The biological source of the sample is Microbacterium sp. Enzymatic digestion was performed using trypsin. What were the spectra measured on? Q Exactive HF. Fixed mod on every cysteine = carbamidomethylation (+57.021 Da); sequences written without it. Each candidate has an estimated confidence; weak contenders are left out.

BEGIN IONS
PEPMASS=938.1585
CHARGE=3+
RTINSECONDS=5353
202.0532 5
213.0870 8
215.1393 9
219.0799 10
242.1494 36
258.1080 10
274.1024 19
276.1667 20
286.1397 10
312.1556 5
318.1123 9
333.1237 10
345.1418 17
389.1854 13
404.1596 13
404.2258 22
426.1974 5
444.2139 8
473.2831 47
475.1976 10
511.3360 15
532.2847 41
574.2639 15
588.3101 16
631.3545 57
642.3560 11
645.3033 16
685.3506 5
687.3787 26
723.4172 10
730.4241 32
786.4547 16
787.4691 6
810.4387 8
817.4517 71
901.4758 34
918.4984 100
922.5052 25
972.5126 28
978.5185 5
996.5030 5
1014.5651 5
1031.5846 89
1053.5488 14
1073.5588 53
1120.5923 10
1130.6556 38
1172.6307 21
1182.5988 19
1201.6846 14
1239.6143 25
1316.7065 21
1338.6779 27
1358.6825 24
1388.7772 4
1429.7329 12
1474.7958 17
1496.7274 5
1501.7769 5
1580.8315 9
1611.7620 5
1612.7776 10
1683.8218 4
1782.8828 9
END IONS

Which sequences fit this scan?
LQLRPDAQMEGVSADAVLTSVVQQTR [secure]

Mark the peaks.
- 918.4984: y8
- 1031.5846: y9
- 817.4517: y7
- 631.3545: y5
- 532.2847: y4
- 1130.6556: y10
- 242.1494: b2
- 901.4758: y8-17
- 730.4241: y6
- 1338.6779: b12
- 922.5052: b8
- 1239.6143: b11
- 404.2258: y3
- 1316.7065: y12
- 276.1667: y2
- 274.1024: int. SAD
- 1182.5988: b10
- 1474.7958: y14
- 345.1418: int. SADA
- 511.3360: b4
- 1201.6846: y11
- 1053.5488: b9
- 258.1080: int. ADA
- 723.4172: b6
- 286.1397: int. EGV
- 318.1123: int. MEG
- 215.1393: int. LT
- 213.0870: int. PD
- 1496.7274: b14
- 1611.7620: b15
- 1014.5651: y9-17